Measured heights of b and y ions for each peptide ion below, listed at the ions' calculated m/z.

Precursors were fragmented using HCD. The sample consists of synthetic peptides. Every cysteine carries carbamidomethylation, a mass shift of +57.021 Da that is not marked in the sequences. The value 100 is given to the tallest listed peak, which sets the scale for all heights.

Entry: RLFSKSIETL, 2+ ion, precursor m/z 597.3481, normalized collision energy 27
132.102 29 y1
233.150 71 y2
417.261 29 b3
481.277 57 b8++
504.293 14 b4
531.801 100 b9++
632.388 43 b5
719.420 29 b6
832.504 71 b7
961.547 100 b8

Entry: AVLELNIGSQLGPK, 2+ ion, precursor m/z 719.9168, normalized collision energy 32
147.113 23 y1
171.113 40 b2
244.166 15 y2
284.197 31 b3
301.187 25 y3
413.239 28 b4
414.271 13 y4
526.324 3 b5
542.330 5 y5
629.362 14 y6
640.366 6 b6
686.383 100 y7
753.451 6 b7
799.467 40 y8
913.510 67 y9
1026.594 49 y10
1155.637 29 y11
1268.721 15 y12

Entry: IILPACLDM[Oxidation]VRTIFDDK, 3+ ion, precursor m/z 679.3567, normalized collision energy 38
147.113 29 y1
227.175 100 b2
262.140 66 y2
340.259 4 b3
377.167 18 y3
524.235 15 y4
570.790 3 y9++
628.303 2 y10++
637.319 2 y5
684.845 4 y11++
738.367 4 y6
764.860 7 y12++
800.379 10 y13++
848.905 8 y14++
894.468 8 y7
905.447 2 y15++
993.536 6 y8
1043.526 5 b9
1140.572 4 y9
1255.599 5 y10
1368.683 2 y11
1528.713 1 y12
1599.750 2 y13

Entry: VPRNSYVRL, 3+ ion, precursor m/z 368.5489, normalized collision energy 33
132.102 3 y1
288.203 4 y2
387.271 15 y3
454.259 8 y7++
502.785 100 y8++
550.335 5 y4
554.305 1 b5
637.367 4 y5
717.368 8 b6
751.410 10 y6

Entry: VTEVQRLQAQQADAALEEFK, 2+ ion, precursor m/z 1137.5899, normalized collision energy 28
147.113 10 y1
294.181 83 y2
423.224 52 y3
552.266 53 y4
665.350 39 y5
713.394 12 b6
734.381 16 b13++
736.388 38 y6
769.900 34 b14++
805.418 49 b15++
807.425 100 y7
922.452 18 y8
926.482 46 b17++
954.537 46 b8
973.010 36 y17++
991.003 37 b18++
993.489 15 y9
1025.574 34 b9
1153.632 21 b10
1281.691 40 b11
1352.728 16 b12
1467.755 90 b13

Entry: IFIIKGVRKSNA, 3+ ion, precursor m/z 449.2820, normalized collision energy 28
261.160 26 b2
366.212 2 y7++
374.244 3 b3
430.259 22 y8++
486.801 35 y9++
543.343 100 y10++
616.877 83 y11++
731.416 9 y7
859.511 8 y8
972.595 2 y9

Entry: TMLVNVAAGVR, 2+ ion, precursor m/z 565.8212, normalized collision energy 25
175.119 6 y1
233.095 73 b2
331.209 10 y3
346.180 57 b3
393.235 2 y8++
402.246 15 y4
445.248 15 b4
449.777 12 y9++
473.283 52 y5
515.297 4 y10++
559.291 7 b5
572.352 21 y6
658.359 8 b6
686.394 100 y7
785.463 74 y8
898.547 80 y9

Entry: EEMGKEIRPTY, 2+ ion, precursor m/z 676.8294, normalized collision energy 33
182.081 4 y1
259.092 46 b2
283.129 5 y2
380.182 21 y3
390.133 4 b3
447.154 2 b4
453.756 10 y7++
482.267 21 y8++
487.242 3 b8++
536.283 34 y4
547.787 47 y9++
575.249 3 b5
586.292 13 b10++
612.308 11 y10++
649.367 57 y5
704.292 6 b6
778.409 100 y6
817.376 3 b7
906.504 24 y7
963.526 83 y8
973.477 9 b8
1094.566 35 y9

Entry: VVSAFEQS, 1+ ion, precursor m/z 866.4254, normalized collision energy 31
199.144 100 b2
234.108 90 y2
286.176 59 b3
357.213 62 b4
504.282 51 b5
633.324 33 b6

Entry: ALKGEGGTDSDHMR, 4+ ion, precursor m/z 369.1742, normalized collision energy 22
175.119 7 y1
185.128 10 b2
222.113 10 y3++
306.159 8 y2
323.142 18 y5++
380.656 21 y6++
430.523 100 y12+++
431.180 41 y7++
443.218 11 y3
459.690 15 y8++
468.217 79 y13+++
488.201 38 y9++
499.287 4 b5
558.245 7 y4
581.233 54 y11++
613.330 3 b7
645.277 22 y5
760.304 8 y6

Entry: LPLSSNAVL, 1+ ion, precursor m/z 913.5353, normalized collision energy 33
211.144 100 b2
231.170 6 y2
324.228 28 b3
411.260 45 b4
498.292 15 b5
590.314 5 y6
612.335 31 b6
683.372 76 b7
703.398 5 y7
782.441 37 b8
800.451 39 y8

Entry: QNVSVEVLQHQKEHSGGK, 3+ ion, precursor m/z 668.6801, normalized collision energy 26
147.113 4 y1
204.134 2 y2
243.109 15 b2
342.177 9 b3
348.188 4 y4
485.247 2 y5
504.254 5 y9++
567.799 2 b10++
568.284 4 y10++
614.289 2 y6
624.826 11 y11++
657.320 28 b6
674.360 12 y12++
738.881 52 y13++
742.384 2 y7
788.416 24 y14++
831.932 100 y15++
881.466 43 y16++
929.464 4 b17++
938.487 10 y17++
1007.502 5 y9

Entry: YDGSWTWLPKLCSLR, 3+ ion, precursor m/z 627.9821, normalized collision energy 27
175.119 3 y1
279.098 38 b2
336.119 7 b3
375.235 1 y3
388.726 2 y6++
423.151 4 b4
437.252 22 y7++
493.794 10 y8++
535.266 4 y4
586.834 15 y9++
637.358 30 y10++
648.350 6 y5
730.398 35 y11++
773.914 12 y12++
776.445 2 y6
802.424 100 y13++
859.938 58 y14++
873.497 46 y7
986.582 9 y8
1172.661 5 y9
1273.708 2 y10